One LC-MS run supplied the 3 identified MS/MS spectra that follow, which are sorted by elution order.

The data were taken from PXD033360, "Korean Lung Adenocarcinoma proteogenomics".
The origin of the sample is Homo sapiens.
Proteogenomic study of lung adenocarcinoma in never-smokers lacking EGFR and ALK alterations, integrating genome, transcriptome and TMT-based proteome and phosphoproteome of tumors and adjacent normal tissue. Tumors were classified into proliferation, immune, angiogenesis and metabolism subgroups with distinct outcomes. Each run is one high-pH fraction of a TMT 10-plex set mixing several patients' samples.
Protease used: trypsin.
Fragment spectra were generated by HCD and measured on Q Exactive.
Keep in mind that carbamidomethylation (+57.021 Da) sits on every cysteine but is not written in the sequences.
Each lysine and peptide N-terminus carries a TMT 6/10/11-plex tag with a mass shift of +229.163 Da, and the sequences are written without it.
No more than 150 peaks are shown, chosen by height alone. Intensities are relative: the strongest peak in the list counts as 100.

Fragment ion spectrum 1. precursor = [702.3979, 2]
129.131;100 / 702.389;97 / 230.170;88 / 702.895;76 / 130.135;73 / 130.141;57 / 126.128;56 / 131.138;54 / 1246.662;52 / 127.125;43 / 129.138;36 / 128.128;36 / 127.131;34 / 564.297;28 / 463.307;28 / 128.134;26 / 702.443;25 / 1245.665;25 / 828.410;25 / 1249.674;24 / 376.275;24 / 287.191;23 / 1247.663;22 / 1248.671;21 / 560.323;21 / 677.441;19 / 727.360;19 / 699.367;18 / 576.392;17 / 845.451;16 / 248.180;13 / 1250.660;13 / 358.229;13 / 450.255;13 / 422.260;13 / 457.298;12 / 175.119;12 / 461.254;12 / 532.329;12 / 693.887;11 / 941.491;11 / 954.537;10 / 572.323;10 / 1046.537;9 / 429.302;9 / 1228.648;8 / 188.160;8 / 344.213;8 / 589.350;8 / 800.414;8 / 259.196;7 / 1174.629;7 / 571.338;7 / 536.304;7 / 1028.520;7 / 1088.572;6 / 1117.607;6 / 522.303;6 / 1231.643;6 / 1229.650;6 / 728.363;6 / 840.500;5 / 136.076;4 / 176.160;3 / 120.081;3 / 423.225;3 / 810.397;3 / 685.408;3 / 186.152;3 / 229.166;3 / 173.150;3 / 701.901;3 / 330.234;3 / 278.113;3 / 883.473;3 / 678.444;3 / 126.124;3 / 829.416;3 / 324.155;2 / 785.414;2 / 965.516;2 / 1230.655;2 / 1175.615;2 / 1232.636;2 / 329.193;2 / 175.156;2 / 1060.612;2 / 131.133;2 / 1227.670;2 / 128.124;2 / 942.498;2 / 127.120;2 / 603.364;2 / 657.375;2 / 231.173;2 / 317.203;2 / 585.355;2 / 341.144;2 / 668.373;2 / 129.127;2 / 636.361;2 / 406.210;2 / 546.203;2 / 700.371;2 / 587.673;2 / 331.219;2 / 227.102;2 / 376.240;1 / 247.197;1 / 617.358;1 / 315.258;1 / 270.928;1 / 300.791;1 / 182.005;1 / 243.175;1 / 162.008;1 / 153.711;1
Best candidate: GYNYTLSK
Conf.: very high, 99%
Alternatives: none close
Monoisotopic mass: 1402.7862 Da
Intensity explained: 59%
Bond coverage: 7 of 7
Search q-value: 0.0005
Species: Homo sapiens
Peak labels: 126.124 is reporter, 126.128 is reporter, 127.120 is reporter, 127.125 is reporter, 127.131 is reporter, 128.124 is reporter, 128.128 is reporter, 128.134 is reporter, 129.127 is reporter, 129.131 is reporter, 129.138 is reporter, 130.135 is reporter, 130.141 is reporter, 131.133 is reporter, 131.138 is reporter, 136.076 is immonium Y, 230.170 is whole tag, 231.173 is whole tag iso1, 259.196 is a1, 287.191 is b1, 376.275 is y1, 422.260 is a2, 450.255 is b2, 463.307 is y2, 536.304 is a3, 564.297 is b3, 576.392 is y3, 677.441 is y4, 678.444 is y4 iso1, 693.887 is parent-NH3++, 699.367 is a4, 700.371 is a4 iso1, 727.360 is b4, 728.363 is b4 iso1, 800.414 is a5, 810.397 is b5-H2O, 828.410 is b5, 829.416 is b5 iso1, 840.500 is y5, 941.491 is b6, 942.498 is b6 iso1, 954.537 is y6, 1028.520 is b7, 1117.607 is y7

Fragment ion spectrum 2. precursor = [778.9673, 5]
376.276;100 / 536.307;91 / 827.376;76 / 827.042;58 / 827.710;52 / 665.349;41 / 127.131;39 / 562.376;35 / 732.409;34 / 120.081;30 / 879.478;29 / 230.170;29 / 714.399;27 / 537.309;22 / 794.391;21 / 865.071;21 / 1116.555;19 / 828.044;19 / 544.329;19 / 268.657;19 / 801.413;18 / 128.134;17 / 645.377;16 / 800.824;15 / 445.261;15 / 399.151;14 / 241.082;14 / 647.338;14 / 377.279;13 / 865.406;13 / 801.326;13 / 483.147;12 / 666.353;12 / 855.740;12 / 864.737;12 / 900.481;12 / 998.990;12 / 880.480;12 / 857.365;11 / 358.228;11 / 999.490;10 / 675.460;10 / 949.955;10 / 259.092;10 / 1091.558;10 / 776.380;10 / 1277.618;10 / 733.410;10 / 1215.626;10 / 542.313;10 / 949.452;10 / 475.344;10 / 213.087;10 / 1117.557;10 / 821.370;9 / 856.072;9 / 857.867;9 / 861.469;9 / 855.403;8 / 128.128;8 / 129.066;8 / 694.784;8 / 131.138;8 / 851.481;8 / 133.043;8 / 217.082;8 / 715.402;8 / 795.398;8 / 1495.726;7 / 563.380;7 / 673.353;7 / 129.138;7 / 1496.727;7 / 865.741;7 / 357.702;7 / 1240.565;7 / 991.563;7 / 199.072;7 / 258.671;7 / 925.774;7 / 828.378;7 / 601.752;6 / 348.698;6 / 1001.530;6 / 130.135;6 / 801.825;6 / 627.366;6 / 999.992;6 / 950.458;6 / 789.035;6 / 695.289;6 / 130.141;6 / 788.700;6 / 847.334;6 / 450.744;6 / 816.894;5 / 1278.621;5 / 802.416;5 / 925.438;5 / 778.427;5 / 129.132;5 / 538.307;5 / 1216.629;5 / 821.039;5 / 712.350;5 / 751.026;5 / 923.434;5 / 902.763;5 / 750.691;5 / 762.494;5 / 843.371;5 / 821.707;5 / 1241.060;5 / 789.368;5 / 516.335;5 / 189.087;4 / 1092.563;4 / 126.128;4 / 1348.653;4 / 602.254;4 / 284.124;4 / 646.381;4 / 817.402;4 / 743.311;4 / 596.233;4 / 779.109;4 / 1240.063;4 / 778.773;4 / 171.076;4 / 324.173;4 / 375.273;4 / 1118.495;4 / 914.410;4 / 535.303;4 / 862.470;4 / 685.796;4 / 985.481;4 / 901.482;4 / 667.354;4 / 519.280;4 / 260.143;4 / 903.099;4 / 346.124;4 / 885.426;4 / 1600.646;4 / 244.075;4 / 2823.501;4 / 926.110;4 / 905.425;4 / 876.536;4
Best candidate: QSVTSFPDADAFHHQVHDDDLLSSSEEECK isolated at M+2
Conf.: very high, 99%
Alternatives: none close
Monoisotopic mass: 3887.7950 Da
Intensity explained: 73%
Bond coverage: 22 of 29
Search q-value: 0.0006
Species: Homo sapiens
Peak labels: 120.081 is immonium F, 126.128 is reporter, 127.131 is reporter, 128.128 is reporter, 128.134 is reporter, 129.132 is reporter, 129.138 is reporter, 130.135 is reporter, 130.141 is reporter, 131.138 is reporter, 133.043 is immonium C(cam), 171.076 is internal TS-H2O, 189.087 is internal TS, 199.072 is internal SE-H2O, 213.087 is internal PD, 217.082 is internal SE, 230.170 is whole tag, 241.082 is internal EE-H2O, 259.092 is internal EE, 260.143 is y2-NH3++, 268.657 is y2++, 284.124 is internal PDA, 324.173 is y3-H2O++, 346.124 is internal SEE, 358.228 is b1, 376.276 is y1, 377.279 is y1 iso1, 399.151 is internal PDAD, 445.261 is b2, 483.147 is internal HDDD, 516.335 is a3, 519.280 is y2-NH3, 536.307 is y2, 537.309 is y2 iso1, 544.329 is b3, 627.366 is b4-H2O, 645.377 is b4, 646.381 is b4 iso1, 647.338 is y3-H2O, 665.349 is y3, 666.353 is y3 iso1, 667.354 is y3 iso2, 714.399 is b5-H2O, 715.402 is b5-H2O iso1, 732.409 is b5, 733.410 is b5 iso1, 776.380 is y4-H2O, 788.700 is b19+++, 789.035 is b19+++ iso1, 789.368 is b19+++ iso2, 794.391 is y4, 795.398 is y4 iso1, 816.894 is b13++, 817.402 is b13++ iso1, 827.042 is b20+++, 827.376 is b20+++ iso1, 827.710 is b20+++ iso2, 828.044 is b20+++ iso3, 851.481 is a6, 861.469 is b6-H2O, 862.470 is b6-H2O iso1, 864.737 is b21+++, 865.071 is b21+++ iso1, 865.406 is b21+++ iso2, 865.741 is b21+++ iso3, 879.478 is b6, 880.480 is b6 iso1, 885.426 is b14++, 905.425 is y5-H2O, 923.434 is y5, 949.452 is b15++, 949.955 is b15++ iso1, 950.458 is b15++ iso2, 998.990 is b16++, 999.490 is b16++ iso1, 999.992 is b16++ iso2, 1091.558 is b8, 1092.563 is b8 iso1, 1240.063 is b20++, 1240.565 is b20++ iso1, 1241.060 is b20++ iso2, 1277.618 is b10, 1278.621 is b10 iso1, 1348.653 is b11, 1495.726 is b12, 1496.727 is b12 iso1

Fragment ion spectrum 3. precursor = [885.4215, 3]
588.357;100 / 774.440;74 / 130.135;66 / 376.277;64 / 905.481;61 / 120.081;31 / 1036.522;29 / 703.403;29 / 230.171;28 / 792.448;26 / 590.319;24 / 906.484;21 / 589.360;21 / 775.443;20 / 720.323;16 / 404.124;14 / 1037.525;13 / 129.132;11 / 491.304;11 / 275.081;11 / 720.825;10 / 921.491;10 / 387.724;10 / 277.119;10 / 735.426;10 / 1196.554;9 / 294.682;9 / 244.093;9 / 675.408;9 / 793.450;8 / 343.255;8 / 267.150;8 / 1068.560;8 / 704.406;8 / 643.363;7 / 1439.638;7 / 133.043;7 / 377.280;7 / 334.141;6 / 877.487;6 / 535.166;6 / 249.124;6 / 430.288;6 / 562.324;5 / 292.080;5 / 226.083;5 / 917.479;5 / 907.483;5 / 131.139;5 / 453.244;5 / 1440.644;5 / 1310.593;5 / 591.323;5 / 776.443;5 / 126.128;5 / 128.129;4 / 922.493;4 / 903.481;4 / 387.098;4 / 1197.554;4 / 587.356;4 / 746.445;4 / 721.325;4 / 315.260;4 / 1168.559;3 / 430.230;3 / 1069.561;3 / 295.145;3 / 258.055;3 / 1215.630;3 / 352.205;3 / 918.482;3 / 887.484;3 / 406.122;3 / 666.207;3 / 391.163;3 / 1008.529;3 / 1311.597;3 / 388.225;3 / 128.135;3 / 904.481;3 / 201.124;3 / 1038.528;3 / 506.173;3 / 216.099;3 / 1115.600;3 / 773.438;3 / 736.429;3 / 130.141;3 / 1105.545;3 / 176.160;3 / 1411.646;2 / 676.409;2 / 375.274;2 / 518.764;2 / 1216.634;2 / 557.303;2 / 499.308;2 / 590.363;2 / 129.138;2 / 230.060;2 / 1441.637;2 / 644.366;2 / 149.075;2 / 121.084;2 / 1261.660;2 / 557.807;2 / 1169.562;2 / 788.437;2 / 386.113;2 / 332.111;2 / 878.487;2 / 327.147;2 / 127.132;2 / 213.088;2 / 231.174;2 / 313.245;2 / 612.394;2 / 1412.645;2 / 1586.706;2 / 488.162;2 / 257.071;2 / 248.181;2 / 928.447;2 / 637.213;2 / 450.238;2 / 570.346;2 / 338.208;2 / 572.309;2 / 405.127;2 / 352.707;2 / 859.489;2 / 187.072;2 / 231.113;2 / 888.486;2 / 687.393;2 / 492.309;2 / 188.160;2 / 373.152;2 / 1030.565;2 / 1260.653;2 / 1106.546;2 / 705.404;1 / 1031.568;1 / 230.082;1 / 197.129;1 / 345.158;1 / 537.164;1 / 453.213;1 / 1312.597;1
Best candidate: LSCIAMMCNEFFEGFPDK
Conf.: very high, 99%
Alternatives: none close
Monoisotopic mass: 2653.2455 Da
Intensity explained: 87%
Bond coverage: 17 of 17
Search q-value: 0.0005
Species: Homo sapiens
Peak labels: 120.081 is immonium F, 121.084 is immonium F iso1, 126.128 is reporter, 127.132 is reporter, 128.129 is reporter, 128.135 is reporter, 129.132 is reporter, 129.138 is reporter, 130.135 is reporter, 130.141 is reporter, 131.139 is reporter, 133.043 is immonium C(cam), 187.072 is internal EG, 213.088 is internal PD, 216.099 is internal NE-CO, 226.083 is internal NE-H2O, 230.171 is whole tag, 231.174 is whole tag iso1, 244.093 is internal NE, 249.124 is internal EF-CO, 267.150 is internal FF-CO, 275.081 is internal CN, 277.119 is internal EF, 292.080 is internal MC, 294.682 is y3++, 295.145 is internal FF, 315.260 is a1, 334.141 is internal FEG, 343.255 is b1, 345.158 is internal CIA, 373.152 is internal NEF-H2O, 376.277 is y1, 377.280 is y1 iso1, 386.113 is internal CNE-H2O, 387.724 is y5-H2O++, 388.225 is y5-H2O++ iso1, 391.163 is internal NEF, 404.124 is internal CNE, 405.127 is internal CNE iso1, 406.122 is internal MCN, 430.288 is b2, 491.304 is y2, 492.309 is y2 iso1, 535.166 is internal MCNE, 537.164 is internal MMCN, 562.324 is a3, 570.346 is y3-H2O, 572.309 is b3-H2O, 588.357 is y3, 589.360 is y3 iso1, 590.319 is b3, 590.363 is y3 iso2, 591.323 is b3 iso1, 675.408 is a4, 676.409 is a4 iso1, 703.403 is b4, 704.406 is b4 iso1, 705.404 is b4 iso2, 735.426 is y4, 736.429 is y4 iso1, 746.445 is a5, 774.440 is b5, 775.443 is b5 iso1, 776.443 is b5 iso2, 792.448 is y5, 793.450 is y5 iso1, 877.487 is a6, 878.487 is a6 iso1, 903.481 is y6-H2O, 904.481 is y6-H2O iso1, 905.481 is b6, 906.484 is b6 iso1, 907.483 is b6 iso2, 921.491 is y6, 922.493 is y6 iso1, 1008.529 is a7, 1036.522 is b7, 1037.525 is b7 iso1, 1038.528 is b7 iso2, 1068.560 is y7, 1069.561 is y7 iso1, 1168.559 is a8, 1169.562 is a8 iso1, 1196.554 is b8, 1197.554 is b8 iso1, 1215.630 is y8, 1216.634 is y8 iso1, 1310.593 is b9, 1311.597 is b9 iso1, 1312.597 is b9 iso2, 1411.646 is a10, 1412.645 is a10 iso1, 1439.638 is b10, 1440.644 is b10 iso1, 1441.637 is b10 iso2, 1586.706 is b11